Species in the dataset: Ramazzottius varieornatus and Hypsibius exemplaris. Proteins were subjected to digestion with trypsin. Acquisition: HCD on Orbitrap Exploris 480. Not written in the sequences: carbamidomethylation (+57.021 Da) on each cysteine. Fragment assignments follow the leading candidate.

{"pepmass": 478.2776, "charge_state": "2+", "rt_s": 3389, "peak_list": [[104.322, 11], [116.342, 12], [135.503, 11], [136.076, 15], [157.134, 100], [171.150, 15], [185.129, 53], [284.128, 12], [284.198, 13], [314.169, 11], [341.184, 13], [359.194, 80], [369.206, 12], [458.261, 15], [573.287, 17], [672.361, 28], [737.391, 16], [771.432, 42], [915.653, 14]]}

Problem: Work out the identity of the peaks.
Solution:
m/z 359.194: y3+
m/z 458.261: y4+
m/z 573.287: y5+
m/z 672.361: y6+
m/z 771.432: y7+
m/z 185.129: b2+
m/z 284.198: b3+
m/z 341.184: y3-H2O+
m/z 157.134: a2+
m/z 314.169: int(VVD)

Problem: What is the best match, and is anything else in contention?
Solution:
1. AIVVDVPDK - near certain, 99%

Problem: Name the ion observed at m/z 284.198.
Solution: The ion observed at m/z 284.198 is b3+. It represents the first 3 residues (AIV), charge 1+.

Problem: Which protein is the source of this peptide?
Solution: Fragile X mental retardation syndrome-related protein 1-like protein B (BV898_15036, A0A9X6RK11, Hypsibius exemplaris), residues 18 to 26.